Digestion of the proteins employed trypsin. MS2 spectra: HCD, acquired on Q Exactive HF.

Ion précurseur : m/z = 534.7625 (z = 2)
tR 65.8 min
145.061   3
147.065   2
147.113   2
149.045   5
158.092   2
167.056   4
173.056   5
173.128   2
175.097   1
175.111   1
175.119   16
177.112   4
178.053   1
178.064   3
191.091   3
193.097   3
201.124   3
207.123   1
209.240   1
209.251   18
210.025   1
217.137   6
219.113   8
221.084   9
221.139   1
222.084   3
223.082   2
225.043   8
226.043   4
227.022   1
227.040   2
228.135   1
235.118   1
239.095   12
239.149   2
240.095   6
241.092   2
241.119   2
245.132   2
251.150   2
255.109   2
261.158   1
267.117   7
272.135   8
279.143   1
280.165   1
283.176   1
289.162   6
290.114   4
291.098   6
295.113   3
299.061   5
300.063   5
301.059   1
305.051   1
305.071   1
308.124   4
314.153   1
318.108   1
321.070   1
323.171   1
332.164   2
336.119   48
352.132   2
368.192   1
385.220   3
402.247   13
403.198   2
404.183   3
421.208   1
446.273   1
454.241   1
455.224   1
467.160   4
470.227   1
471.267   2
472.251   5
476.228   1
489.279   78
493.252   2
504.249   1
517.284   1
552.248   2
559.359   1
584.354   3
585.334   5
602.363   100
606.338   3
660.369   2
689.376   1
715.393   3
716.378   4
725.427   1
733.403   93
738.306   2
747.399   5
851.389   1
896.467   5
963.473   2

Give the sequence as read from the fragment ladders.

The uncharged mass of the precursor at m/z 534.7625 (2+) is 1067.510 Da.

y-ion ladder, read starting at the C-terminus, from H2O plus a proton (19.018):
y1 175.119: +156.101 = R
y2 289.162: +114.043 = N
y3 402.247: +113.085 = L/I
y4 489.279: +87.032 = S
y5 602.363: +113.084 = L/I
y6 733.403: +131.040 = M
y7 896.467: +163.064 = Y
What remains between the final y ion and the whole peptide (MH+)? 172.05 = perhaps D + G (order unknown)

Start at 1.007 (a proton) and follow the b series from the N-terminus:
b2 173.056: +172.049 = perhaps D + G (order unknown)
b3 336.119: +163.063 = Y
b4 467.160: +131.041 = M

What the steps support is <gap 172.049>YMLSLNR; they leave the rest open. Leu and Ile weigh the same, so both are written L.

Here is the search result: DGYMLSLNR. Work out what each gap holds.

Gap 172.049 -> DG (172.048)
Total: 1067.507 Da calculated, 1067.510 Da from the precursor.

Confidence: 0.99
Fragment annotation: 175.119 is y1; 289.162 is y2; 402.247 is y3; 489.279 is y4; 602.363 is y5; 733.403 is y6; 896.467 is y7; 173.056 is b2; 336.119 is b3; 467.160 is b4; 158.092 is y1-NH3; 272.135 is y2-NH3; 385.220 is y3-NH3; 471.267 is y4-H2O; 472.251 is y4-NH3; 584.354 is y5-H2O; 585.334 is y5-NH3; 715.393 is y6-H2O; 716.378 is y6-NH3; 318.108 is b3-H2O; 145.061 is a2; 308.124 is a3; 173.128 is internal LS-CO; 201.124 is internal LS; 217.137 is internal ML-CO; 228.135 is internal LN; 245.132 is internal ML; 267.117 is internal YM-CO; 295.113 is internal YM; 314.153 is internal MLS-H2O; 332.164 is internal MLS; 352.132 is internal GYM